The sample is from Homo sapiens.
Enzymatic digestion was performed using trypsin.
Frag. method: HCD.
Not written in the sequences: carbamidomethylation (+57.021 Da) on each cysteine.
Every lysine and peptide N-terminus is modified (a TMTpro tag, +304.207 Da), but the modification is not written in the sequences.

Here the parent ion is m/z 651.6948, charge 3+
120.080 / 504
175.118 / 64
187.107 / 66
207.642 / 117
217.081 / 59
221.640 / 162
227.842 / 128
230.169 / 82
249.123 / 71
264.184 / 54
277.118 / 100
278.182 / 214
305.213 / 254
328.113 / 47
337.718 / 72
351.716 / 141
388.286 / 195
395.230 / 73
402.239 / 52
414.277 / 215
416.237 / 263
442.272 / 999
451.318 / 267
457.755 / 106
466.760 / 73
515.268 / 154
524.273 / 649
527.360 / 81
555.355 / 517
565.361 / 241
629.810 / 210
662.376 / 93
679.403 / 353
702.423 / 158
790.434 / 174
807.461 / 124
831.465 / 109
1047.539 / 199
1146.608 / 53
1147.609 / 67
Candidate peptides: {"HLFETDVQNNK": "99%"}
Mods: only the fixed ones
Molecular formula: C74[13C]14H139N19[15N]4O26
Calculated mass: 1952.0613 Da
Mass error: +0.7 ppm
Bond coverage: 10 of 10
From protein: MAGUK p55 subfamily member 7 (MPP7, Q5T2T1)
Precursor neutral mass: 1952.063 Da
Assignments: 120.080: immonium F, 217.081: int(TD), 221.640: b1++, 249.123: int(FE-CO), 277.118: int(FE), 278.182: b2++, 305.213: intact tag, 351.716: b3++, 414.277: a1, 416.237: b4++, 442.272: b1, 451.318: y1, 457.755: b5-H2O++, 466.760: b5++, 515.268: b6-H2O++, 524.273: b6++, 527.360: a2, 555.355: b2, 565.361: y2, 662.376: y3-NH3, 679.403: y3, 702.423: b3, 790.434: y4-NH3, 807.461: y4, 831.465: b4, 1047.539: b6, 1146.608: b7, 1147.609: b7 M+1